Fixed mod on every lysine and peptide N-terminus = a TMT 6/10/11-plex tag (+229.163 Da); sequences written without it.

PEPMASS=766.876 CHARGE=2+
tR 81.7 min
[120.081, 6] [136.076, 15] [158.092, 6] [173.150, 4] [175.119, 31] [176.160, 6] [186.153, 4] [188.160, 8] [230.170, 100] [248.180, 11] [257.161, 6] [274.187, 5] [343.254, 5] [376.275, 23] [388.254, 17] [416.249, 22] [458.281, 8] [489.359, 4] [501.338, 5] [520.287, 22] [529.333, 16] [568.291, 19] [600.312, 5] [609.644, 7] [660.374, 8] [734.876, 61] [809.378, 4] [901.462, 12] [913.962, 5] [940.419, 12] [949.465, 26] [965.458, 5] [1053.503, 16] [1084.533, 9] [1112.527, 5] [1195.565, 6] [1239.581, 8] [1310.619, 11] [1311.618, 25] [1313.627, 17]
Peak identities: 175.119 = y_1+ +R, 274.187 = y_2+ +V, 416.249 = b_1+ +W, 529.333 = b_2+ +L, 660.374 = b_3+ +M, 949.465 = b_6+ +SSD, 1112.527 = b_7+ +Y, 158.092 = y_1-NH3+, 257.161 = y_2-NH3+, 520.287 = y_4-CH4SO+, 809.378 = y_7-CH4SO+, 940.419 = y_8-CH4SO+, 1053.503 = y_9-CH4SO+, 1195.565 = b_8-CH4SO+, 388.254 = a_1+, 501.338 = a_2+, 1084.533 = a_7+, 734.876 = prec-CH4SO++, 136.076 = immonium Y, 230.170 = tag ion
Proposed peptide: WLMSSDYM(ox)VR
P(correct): 50%
Alternative assignments: WLM(ox)SSDYMVR (50%)
Same sequence; the site is what is uncertain.
From protein: Protein Obscurin (Obsc, A8DYP0); Residues: 4150-4159

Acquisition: Sample source (organism): Drosophila melanogaster. The sample: run type: fraction series; strain: w1118; material: thorax (skeletal muscle), male; mixed conditions: age 1 week and 8 weeks; fraction: 14. The proteins were cleaved with trypsin. For these measurements the instrument was Orbitrap Fusion and fragmentation was done by HCD.